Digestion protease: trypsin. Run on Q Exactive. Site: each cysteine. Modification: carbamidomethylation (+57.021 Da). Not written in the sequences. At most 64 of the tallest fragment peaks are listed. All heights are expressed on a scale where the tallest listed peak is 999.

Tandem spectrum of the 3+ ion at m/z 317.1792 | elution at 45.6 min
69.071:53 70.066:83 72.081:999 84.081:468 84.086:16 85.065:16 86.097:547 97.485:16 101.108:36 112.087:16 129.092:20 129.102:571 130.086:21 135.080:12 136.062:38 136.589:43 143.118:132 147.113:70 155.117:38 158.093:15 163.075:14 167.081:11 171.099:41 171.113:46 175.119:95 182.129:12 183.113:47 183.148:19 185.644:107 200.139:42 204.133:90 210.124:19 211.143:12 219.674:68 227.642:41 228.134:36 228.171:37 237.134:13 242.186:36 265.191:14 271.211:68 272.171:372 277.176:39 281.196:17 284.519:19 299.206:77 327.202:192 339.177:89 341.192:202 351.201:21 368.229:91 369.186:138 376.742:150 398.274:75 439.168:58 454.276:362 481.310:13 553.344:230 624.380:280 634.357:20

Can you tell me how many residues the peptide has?
The peptide is 8 residues long.

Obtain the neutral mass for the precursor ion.
Taking the proton mass 1.00728 off the m/z and then multiplying by 3 gives 948.516 Da.

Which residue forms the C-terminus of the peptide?
The residue is arginine (R).

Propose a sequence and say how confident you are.
VKAVIS(ph)PR
Confidence in the match: near certain
Alternatives: none close

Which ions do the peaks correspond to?
70.066: imm(P), 72.081: imm(V), 84.081: imm(K-NH3), 86.097: imm(L/I), 101.108: imm(K), 112.087: imm(R-NH3), 136.589: y2++, 143.118: internal AV-CO, 158.093: y1-NH3+, 171.099: y3-H3PO4++, 171.113: internal AV, 175.119: y1+, 200.139: internal KA, 211.143: b2-NH3+, 227.642: y4-H3PO4++, 228.171: b2+, 271.211: a3+, 272.171: y2+, 277.176: y5-H3PO4++, 281.196: b3-H2O+, 284.519: p-H3PO4+++, 299.206: b3+, 341.192: y3-H3PO4+, 376.742: y7-H3PO4++, 398.274: b4+, 439.168: y3+, 454.276: y4-H3PO4+, 553.344: y5-H3PO4+, 624.380: y6-H3PO4+

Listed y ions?
y1, y2 and y3.